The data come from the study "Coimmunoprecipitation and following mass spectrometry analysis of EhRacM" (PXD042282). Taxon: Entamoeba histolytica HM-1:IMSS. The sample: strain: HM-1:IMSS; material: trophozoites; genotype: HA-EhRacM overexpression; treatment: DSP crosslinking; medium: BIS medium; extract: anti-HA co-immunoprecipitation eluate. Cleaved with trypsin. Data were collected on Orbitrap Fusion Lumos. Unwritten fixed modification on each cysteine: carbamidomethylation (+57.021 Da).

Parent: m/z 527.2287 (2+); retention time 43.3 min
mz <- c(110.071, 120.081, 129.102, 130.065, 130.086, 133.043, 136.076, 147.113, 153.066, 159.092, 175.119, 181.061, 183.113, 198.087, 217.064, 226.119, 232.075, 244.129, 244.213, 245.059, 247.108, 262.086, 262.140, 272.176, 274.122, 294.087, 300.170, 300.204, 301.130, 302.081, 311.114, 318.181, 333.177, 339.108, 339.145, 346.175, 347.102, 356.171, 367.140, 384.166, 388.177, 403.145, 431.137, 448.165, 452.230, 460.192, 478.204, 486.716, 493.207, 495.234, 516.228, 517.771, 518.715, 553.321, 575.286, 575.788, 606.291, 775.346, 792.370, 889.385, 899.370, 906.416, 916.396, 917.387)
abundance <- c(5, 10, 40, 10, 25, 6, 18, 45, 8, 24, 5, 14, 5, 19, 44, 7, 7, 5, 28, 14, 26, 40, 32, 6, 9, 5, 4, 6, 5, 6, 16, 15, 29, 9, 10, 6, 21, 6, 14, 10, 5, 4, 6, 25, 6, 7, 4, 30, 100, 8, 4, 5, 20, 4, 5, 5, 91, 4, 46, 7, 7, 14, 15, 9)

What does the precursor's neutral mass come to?
With 1.00728 as the proton mass, (m/z − 1.00728) × 2 = 1052.443 Da.

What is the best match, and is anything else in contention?
M(ox)NWICADK - high, 99%

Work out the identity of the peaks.
y1	147.113
y2	262.140
y3	333.177
y4	493.207
y4(2+)	247.108
y5	606.291
y6	792.370
y7	906.416
b2	262.086
b3	448.165
y1-H2O	129.102
y1-NH3	130.086
y2-H2O	244.129
y6-NH3	775.346
y6-NH3(2+)	388.177
y7-NH3	889.385
b2-CH4SO	198.087
b2-NH3	245.059
b3-CH4SO	384.166
b3-NH3	431.137
precursor-NH3(2+)	518.715
int(CA)	232.075
int(WI-CO)	272.176
int(IC)	274.122
int(WI)	300.170
int(NW)	301.130
int(CAD)	347.102
Imm-C(cam)	133.043
Imm-W	159.092

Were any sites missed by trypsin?
No, none.

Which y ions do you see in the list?
y1, y2, y3, y4, y5, y6 and y7.